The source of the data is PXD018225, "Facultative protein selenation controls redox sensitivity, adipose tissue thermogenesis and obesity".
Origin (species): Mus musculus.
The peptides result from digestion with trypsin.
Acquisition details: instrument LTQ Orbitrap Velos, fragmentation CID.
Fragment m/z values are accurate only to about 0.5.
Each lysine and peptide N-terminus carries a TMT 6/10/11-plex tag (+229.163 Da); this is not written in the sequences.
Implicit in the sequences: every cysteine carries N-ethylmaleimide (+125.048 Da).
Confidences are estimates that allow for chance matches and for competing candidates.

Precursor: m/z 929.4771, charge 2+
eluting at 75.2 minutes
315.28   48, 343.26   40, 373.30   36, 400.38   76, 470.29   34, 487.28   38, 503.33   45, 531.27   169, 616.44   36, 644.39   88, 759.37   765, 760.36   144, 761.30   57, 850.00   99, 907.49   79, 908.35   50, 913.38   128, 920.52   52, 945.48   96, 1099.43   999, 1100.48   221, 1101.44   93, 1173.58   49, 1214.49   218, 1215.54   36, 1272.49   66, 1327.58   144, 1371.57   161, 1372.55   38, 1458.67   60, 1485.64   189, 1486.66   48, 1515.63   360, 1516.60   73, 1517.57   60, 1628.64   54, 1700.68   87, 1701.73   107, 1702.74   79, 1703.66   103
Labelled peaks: [(373.30, "y3 +PTR"), (487.28, "y4 +N"), (913.38, "y7 +CVV"), (1099.43, "y9 +GE"), (1214.49, "y10 +D"), (1327.58, "y11 +I"), (1458.67, "y12 +M"), (1515.63, "y13 +G"), (343.26, "b1 +I"), (400.38, "b2 +G"), (531.27, "b3 +M"), (644.39, "b4 +I"), (759.37, "b5 +D"), (945.48, "b7 +GE"), (1173.58, "b8 +C"), (1272.49, "b9 +V"), (1371.57, "b10 +V"), (1485.64, "b11 +N"), (470.29, "y4-NH3"), (315.28, "a1"), (503.33, "a3"), (616.44, "a4"), (920.52, "p-H2O²⁺"), (760.36, "b5 iso1"), (1100.48, "y9 iso1"), (1215.54, "y10 iso1"), (1372.55, "b10 iso1"), (1486.66, "b11 iso1"), (1516.60, "y13 iso1")]
Top candidate: IGMIDGECVVNPTR - confident, 99%
Modified residues: only the fixed ones
Theoretical neutral mass: 1856.9327 Da
Error: +3.7 ppm
Explained intensity: 84%
Bond coverage: 10 of 13
From protein: Polyribonucleotide nucleotidyltransferase 1, mitochondrial (Pnpt1, Q8K1R3)
Position in protein: 193-206
Observed mass: 1856.940 Da
Order not shown by the fragments: G6-E7, P12-R14